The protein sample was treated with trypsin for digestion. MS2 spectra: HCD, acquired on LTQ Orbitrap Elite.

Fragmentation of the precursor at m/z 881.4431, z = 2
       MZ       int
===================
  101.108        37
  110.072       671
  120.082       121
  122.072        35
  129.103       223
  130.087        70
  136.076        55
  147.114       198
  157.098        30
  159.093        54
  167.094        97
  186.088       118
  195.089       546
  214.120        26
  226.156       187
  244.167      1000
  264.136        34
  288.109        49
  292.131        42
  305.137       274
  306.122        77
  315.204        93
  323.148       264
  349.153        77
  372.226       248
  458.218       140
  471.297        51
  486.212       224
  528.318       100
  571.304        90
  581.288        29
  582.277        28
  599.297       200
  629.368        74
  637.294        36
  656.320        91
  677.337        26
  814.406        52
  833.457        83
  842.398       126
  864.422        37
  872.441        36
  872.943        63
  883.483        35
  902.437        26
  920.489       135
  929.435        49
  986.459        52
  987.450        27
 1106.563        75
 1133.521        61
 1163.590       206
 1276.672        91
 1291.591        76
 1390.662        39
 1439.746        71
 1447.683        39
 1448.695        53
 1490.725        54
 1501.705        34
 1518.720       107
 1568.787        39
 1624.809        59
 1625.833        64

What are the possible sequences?
HGQYLGWSGFTGVGAPK (confident)

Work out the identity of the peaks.
y2 244.167
imm(H) 110.072
b2 195.089
b3-H2O 305.137
b3 323.148
y4 372.226
b4 486.212
y1-H2O 129.103
y12 1163.590
b5 599.297
y1 147.114
y2-H2O 226.156
a4 458.218
y10 920.489
b7 842.398
imm(F) 120.082
internal-GQ 186.088
b15 1518.720
y6 528.318
a2 167.094
y3 315.204
y13 1276.672
b6 656.320
a5 571.304
y9 833.457
internal-GQY 349.153
b3-NH3 306.122
b12 1291.591
y11 1106.563
y7 629.368
y14 1439.746
y1-NH3 130.087
precursor-H2O^2 M+1 872.943
b10 1133.521
y16 1624.809
imm(Y) 136.076
imm(W) 159.093
a15 1490.725
b14 M+1 1448.695
a7 814.406
b9 986.459
y5 471.297
b8 929.435
internal-QY 292.131
b14 1447.683
b13 1390.662
imm(K) 101.108
b12-H2O^2 637.294
precursor-H2O^2 872.441
b15-NH3 1501.705
internal-QY-CO 264.136
internal-GV 157.098
b5-H2O 581.288
b5-NH3 582.277
internal-GVG 214.120

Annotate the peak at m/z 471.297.
m/z 471.297 = y5; the last 5 residues (VGAPK), charge 1+.

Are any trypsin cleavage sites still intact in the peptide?
It has none.

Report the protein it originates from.
Acetyl-CoA hydrolase (ACH1, P83773), residues 30 to 46.

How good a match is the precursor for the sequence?
The calculated m/z is 881.4390, so the error is +4.6 ppm.